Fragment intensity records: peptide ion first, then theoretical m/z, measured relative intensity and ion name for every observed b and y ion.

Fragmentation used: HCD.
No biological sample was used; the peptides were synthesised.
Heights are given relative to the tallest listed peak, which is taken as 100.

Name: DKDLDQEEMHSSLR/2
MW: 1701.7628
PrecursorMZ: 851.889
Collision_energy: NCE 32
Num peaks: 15
175.119 39 y1
244.129 18 b2
359.156 61 b3
375.235 11 y3
462.267 49 y4
472.240 34 b4
587.267 32 b5
599.326 53 y5
794.375 44 y13^2
859.409 68 y7
988.452 68 y8
1116.510 100 y9
1231.537 95 y10
1344.621 15 y11
1459.648 33 y12

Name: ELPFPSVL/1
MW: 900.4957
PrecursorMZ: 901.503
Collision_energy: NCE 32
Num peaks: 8
231.170 15 y2
243.134 14 b2
318.202 5 y3
340.187 10 b3
415.255 100 y4
487.255 3 b4
562.324 7 y5
659.376 25 y6

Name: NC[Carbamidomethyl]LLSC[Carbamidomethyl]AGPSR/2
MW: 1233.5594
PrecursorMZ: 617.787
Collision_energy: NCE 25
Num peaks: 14
175.119 5 y1
262.151 10 y2
275.081 63 b2
359.204 11 y3
388.165 66 b3
416.225 19 y4
480.750 1 y9^2
501.249 18 b4
560.766 10 y10^2
588.281 4 b5
647.293 23 y6
734.325 100 y7
847.409 83 y8
960.493 65 y9

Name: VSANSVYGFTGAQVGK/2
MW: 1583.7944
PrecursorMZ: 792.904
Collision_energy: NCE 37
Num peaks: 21
147.113 20 y1
187.108 64 b2
204.134 90 y2
258.145 11 b3
303.203 77 y3
372.188 19 b4
404.222 1 y8^2
431.261 49 y4
459.220 27 b5
502.298 33 y5
514.264 9 y10^2
558.288 5 b6
559.320 67 y6
660.367 71 y7
778.373 3 b8
807.436 27 y8
864.457 85 y9
1027.521 100 y10
1126.589 15 y11
1213.621 10 y12
1327.664 3 y13

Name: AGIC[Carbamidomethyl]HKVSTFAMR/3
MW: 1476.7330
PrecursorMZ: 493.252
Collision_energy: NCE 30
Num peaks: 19
129.066 17 b2
175.119 26 y1
242.150 10 b3
306.159 12 y2
377.197 47 y3
383.705 16 b7^2
427.221 9 b8^2
470.258 16 y8^2
524.265 63 y4
538.787 40 y9^2
618.802 96 y10^2
625.313 38 y5
667.334 20 b6
675.344 21 y11^2
703.855 50 y12^2
712.345 100 y6
766.403 5 b7
811.413 56 y7
939.508 32 y8

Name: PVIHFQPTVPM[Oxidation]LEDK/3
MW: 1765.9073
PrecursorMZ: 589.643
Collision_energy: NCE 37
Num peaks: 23
147.113 12 y1
197.128 29 b2
224.139 7 b4^2
262.140 25 y2
297.674 7 b5^2
310.213 12 b3
361.703 57 b6^2
374.681 30 y6^2
391.182 11 y3
410.229 8 b7^2
447.271 49 b4
460.753 1 b8^2
504.266 32 y4
523.265 1 y9^2
587.295 18 y10^2
594.340 43 b5
651.302 16 y5
722.398 79 b6
748.355 100 y6
847.423 9 y7
920.499 9 b8
948.471 5 y8
1045.523 11 y9

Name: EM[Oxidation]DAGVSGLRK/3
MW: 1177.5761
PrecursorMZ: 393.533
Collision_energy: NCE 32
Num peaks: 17
147.113 3 y1
208.653 1 y3^2
237.163 9 y4^2
277.085 2 b2
280.679 38 y5^2
303.214 7 y2
330.214 7 y6^2
358.724 23 y7^2
394.243 14 y8^2
416.298 8 y3
451.756 15 y9^2
473.319 38 y4
520.171 4 b5
560.352 100 y5
659.420 6 y6
716.441 15 y7
787.478 1 y8

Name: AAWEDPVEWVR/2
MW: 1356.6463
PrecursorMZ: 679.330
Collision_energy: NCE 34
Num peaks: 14
143.081 3 b2
175.119 9 y1
274.187 4 y2
329.161 7 b3
393.219 3 y6^2
458.203 3 b4
460.267 10 y3
573.230 2 b5
589.309 6 y4
688.378 4 y5
785.430 100 y6
900.457 33 y7
1029.500 29 y8
1215.579 6 y9